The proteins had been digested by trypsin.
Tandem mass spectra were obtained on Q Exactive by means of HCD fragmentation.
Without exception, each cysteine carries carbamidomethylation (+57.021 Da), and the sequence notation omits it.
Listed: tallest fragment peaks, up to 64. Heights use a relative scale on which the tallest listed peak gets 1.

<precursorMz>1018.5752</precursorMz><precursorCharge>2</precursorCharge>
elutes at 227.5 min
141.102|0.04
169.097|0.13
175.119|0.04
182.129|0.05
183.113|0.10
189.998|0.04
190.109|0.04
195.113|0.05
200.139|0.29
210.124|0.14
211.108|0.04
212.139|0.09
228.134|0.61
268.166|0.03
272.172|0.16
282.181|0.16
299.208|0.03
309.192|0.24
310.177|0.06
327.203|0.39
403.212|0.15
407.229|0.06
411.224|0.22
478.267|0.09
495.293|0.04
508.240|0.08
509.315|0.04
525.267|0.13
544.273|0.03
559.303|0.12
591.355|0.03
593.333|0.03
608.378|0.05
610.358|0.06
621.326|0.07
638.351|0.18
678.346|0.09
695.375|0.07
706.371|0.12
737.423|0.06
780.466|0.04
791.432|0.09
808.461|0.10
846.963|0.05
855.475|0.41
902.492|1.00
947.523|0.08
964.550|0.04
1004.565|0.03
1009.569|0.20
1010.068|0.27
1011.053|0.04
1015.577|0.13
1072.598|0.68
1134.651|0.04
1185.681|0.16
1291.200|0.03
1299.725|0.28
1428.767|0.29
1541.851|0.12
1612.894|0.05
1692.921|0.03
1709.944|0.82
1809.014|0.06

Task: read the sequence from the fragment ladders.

Precursor record: m/z 1018.5752 | charge 2+ | neutral mass 2035.136 Da.

Here is the y series, read from the C-terminus and starting from water plus a proton (19.018):
y1 175.119: +156.101 = R
y2 272.172: +97.053 = P
y3 403.212: +131.040 = M
y? 559.303: +156.091 = perhaps R, or G + V (order unknown)
y? 706.371: +147.068 = F
y? 902.492: +196.121 = perhaps P + V (order unknown)
y? 1015.577: +113.085 = L/I
y? 1072.598: +57.021 = G
y? 1185.681: +113.083 = L/I
y? 1299.725: +114.044 = N
y? 1428.767: +129.042 = E
y? 1541.851: +113.084 = L/I
y? 1612.894: +71.043 = A
y? 1709.944: +97.050 = P
y? 1809.014: +99.070 = V
Gap between the last y ion and the whole peptide (MH+): 227.13 = perhaps A + R, or L/I + N, or Q + V (order unknown)

b ladder (N-terminus first), start = proton (1.007):
b2 228.134: +227.127 = perhaps A + R, or L/I + N, or Q + V (order unknown)
b3 327.203: +99.069 = V
b5 495.293: +168.090 = perhaps A + P (order unknown)
b6 608.378: +113.085 = L/I
b7 737.423: +129.045 = E
b9 964.550: +227.127 = perhaps A + R, or L/I + N, or Q + V (order unknown)
b11 1134.651: +170.101 = perhaps A + V, or G + L/I (order unknown)

Together the steps give <gap 227.127>VPALENLGL<gap 196.121>F<gap 156.091>MPR, with each open stretch written as its mass. L is written for L/I.

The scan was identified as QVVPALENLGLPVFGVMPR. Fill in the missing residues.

QV weighs 227.127, for the gap of 227.127.
PV weighs 196.121, for the gap of 196.121.
GV weighs 156.090, for the gap of 156.091.
Peptide mass: 2035.129 Da (calculated).

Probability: 99%
Interpreted peaks: 141.102 = int PA-CO; 169.097 = int PA; 175.119 = y1+; 200.139 = a2+; 210.124 = b2-H2O+; 211.108 = b2-NH3+; 228.134 = b2+; 268.166 = int VPA; 272.172 = y2+; 282.181 = int PAL; 299.208 = a3+; 309.192 = b3-H2O+; 310.177 = b3-NH3+; 327.203 = b3+; 403.212 = y3+; 407.229 = b4-NH3+; 411.224 = int PALE; 478.267 = b5-NH3+; 495.293 = b5+; 525.267 = int PALEN; 559.303 = y5+; 591.355 = b6-NH3+; 608.378 = b6+; 638.351 = int PALENL; 706.371 = y6+; 737.423 = b7+; 846.963 = y16-NH3++; 855.475 = y16++; 902.492 = y8+; 947.523 = b9-NH3+; 964.550 = b9+; 1009.569 = precursor-H2O++; 1010.068 = precursor-NH3++; 1015.577 = y9+; 1072.598 = y10+; 1134.651 = b11+; 1185.681 = y11+; 1299.725 = y12+; 1428.767 = y13+; 1541.851 = y14+; 1612.894 = y15+; 1692.921 = y16-NH3+; 1709.944 = y16+; 1809.014 = y17+